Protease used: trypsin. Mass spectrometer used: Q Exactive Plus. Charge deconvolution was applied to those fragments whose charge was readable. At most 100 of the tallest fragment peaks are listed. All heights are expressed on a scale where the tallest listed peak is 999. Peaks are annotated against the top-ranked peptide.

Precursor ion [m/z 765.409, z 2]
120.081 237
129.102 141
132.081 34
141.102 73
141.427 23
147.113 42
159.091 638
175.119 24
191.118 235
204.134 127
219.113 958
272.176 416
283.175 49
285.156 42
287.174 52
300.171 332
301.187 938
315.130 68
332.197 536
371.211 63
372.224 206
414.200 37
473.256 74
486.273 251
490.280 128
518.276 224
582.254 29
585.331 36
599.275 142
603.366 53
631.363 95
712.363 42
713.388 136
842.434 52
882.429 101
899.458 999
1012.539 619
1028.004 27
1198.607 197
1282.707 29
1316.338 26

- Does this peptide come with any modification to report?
  No, nothing to report.

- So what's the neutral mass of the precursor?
  First m/z − 1.00728, then × 2: 1528.803 Da.

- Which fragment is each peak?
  {"147.113": "y1 +K", "204.134": "y2 +G", "301.187": "y3 +P", "372.224": "y4 +A", "486.273": "y5 +N", "585.331": "y6 +V", "713.388": "y7 +Q", "842.434": "y8 +E", "899.458": "y9 +G", "1012.539": "y10 +L", "219.113": "b2 +FA", "332.197": "b3 +L", "518.276": "b4 +W", "631.363": "b5 +L", "129.102": "y1-H2O", "283.175": "y3-H2O", "882.429": "y9-NH3", "191.118": "a2", "490.280": "a4", "603.366": "a5", "272.176": "internal LW-CO", "285.156": "internal VNA", "300.171": "internal LW", "315.130": "internal GEQ", "371.211": "internal ALW", "414.200": "internal GEQV", "120.081": "immonium F", "159.091": "immonium W"}

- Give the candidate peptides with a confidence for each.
  FALWLGEQVNAPGK (confidence 0.99)

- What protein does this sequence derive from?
  Zinc-ribbon domain-containing protein (NVIE_022590, A0A060HSS6), residues 32 to 45.

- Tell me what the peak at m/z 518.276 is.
  m/z 518.276 = b4; the first 4 residues (FALW), charge 1+.

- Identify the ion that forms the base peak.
  Peak at m/z 899.458, assigned y9: the last 9 residues (GEQVNAPGK), charge 1+.

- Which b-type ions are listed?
  b2, b3, b4 and b5.